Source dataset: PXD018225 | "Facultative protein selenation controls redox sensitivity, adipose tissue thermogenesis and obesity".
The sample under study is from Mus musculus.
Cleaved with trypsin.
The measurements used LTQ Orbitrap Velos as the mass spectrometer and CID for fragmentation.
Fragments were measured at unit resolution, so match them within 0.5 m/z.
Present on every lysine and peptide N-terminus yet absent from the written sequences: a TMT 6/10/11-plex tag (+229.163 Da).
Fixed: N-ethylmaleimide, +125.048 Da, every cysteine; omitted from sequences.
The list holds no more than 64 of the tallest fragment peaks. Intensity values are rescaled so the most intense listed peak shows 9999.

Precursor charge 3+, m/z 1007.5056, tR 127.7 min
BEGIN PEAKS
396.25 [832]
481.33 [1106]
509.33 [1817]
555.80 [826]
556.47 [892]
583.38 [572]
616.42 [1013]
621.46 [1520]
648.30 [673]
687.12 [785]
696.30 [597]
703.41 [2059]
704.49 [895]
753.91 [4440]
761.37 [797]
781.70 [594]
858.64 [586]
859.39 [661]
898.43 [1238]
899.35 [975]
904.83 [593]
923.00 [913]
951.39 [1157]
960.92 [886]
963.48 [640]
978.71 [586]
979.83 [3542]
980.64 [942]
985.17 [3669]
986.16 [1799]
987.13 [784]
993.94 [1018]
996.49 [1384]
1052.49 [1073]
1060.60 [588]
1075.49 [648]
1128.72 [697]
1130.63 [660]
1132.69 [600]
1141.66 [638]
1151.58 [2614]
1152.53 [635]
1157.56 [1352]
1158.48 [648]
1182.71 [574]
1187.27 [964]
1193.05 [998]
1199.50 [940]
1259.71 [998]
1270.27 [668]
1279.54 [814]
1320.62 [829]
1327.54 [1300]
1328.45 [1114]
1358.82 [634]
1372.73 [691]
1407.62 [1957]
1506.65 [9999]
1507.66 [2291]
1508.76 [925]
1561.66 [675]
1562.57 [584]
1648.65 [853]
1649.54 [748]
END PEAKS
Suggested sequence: VSSISPGSTTLLSSFGAWDHICNMR
Estimated probability: 0.90
Chemical formula: C129[13C]4H207N34[15N]O41S2; Calculated mass: 3019.4735 Da; Mass error: +7.1 ppm; Bonds covered: 9 of 24; Protein match: Ubiquinone biosynthesis monooxygenase COQ6, mitochondrial (Coq6, Q8R1S0); Protein positions: 95-119; Species: Mus musculus; Residues whose order the peaks leave open: V1-I4, P6-L12, S14-F15, G16-A17, W18-D19, C22-R25
Fragment ions: b4 = 616.42 | y4 = 648.30 | b5 = 703.41 | b5 isotope = 704.49 | y5 = 761.37 | y6 = 898.43 | y16-H2O++ or y16-NH3++ = 979.83 | b10-H2O = 1128.72 | b20++ = 1130.63 | b21++ = 1187.27 | y8 = 1199.50 | b11 or y22++ = 1259.71 | y10 = 1327.54 | y10 isotope = 1328.45 | b12 = 1372.73 | y12 = 1561.66 | y12 isotope = 1562.57 | y13 = 1648.65 | y13 isotope = 1649.54